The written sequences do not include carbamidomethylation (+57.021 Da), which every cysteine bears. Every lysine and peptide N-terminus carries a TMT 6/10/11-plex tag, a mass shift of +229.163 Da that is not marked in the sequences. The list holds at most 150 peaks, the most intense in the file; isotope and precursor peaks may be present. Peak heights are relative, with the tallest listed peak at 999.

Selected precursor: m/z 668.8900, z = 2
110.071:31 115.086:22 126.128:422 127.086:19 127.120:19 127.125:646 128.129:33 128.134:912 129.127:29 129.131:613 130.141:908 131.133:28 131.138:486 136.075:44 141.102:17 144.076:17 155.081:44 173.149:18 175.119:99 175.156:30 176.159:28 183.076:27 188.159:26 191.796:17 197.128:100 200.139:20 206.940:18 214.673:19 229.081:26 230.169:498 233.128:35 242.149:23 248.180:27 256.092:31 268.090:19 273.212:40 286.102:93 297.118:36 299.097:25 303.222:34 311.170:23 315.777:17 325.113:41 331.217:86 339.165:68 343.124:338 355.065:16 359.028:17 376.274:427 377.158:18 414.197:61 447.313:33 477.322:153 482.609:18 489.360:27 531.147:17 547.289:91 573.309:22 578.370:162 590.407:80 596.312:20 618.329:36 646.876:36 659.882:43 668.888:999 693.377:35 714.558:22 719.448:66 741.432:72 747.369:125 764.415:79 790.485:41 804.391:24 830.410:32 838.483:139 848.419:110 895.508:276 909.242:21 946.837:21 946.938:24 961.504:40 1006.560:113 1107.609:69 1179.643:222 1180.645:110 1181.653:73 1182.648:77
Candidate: TSEAETLK
Reliability: near certain, 99%
Runners-up: nothing close
Elemental formula: C52[13C]8H103N11[15N]2O20
Monoisotopic mass: 1335.7651 Da
Mass error: +0.2 ppm
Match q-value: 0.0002
Neutral mass: 1335.765 Da
Peak identities:
m/z 668.89: precursor^2+
m/z 128.13: tag reporter
m/z 130.14: tag reporter
m/z 127.13: tag reporter
m/z 129.13: tag reporter
m/z 230.17: whole tag
m/z 131.14: tag reporter
m/z 376.27: y1
m/z 126.13: tag reporter
m/z 747.37: b5
m/z 1006.56: y7
m/z 848.42: b6
m/z 547.29: b3
m/z 331.22: b1
m/z 590.41: y3
m/z 719.45: y4
m/z 659.88: precursor-H2O^2+
m/z 790.49: y5
m/z 961.50: b7
m/z 618.33: b4
m/z 303.22: a1
m/z 128.13: tag reporter
m/z 830.41: b6-H2O
m/z 129.13: tag reporter
m/z 131.13: tag reporter
m/z 489.36: y2
m/z 127.12: tag reporter

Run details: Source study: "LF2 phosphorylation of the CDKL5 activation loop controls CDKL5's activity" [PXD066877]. Sample organism: Chlamydomonas reinhardtii. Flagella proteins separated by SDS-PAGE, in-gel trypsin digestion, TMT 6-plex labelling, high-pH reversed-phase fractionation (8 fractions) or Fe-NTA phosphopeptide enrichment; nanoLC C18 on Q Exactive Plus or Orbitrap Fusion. Experimental condition: method: TMT 6-plex, Q Exactive Plus. The digesting enzyme was trypsin. For these spectra the fragmentation method was HCD.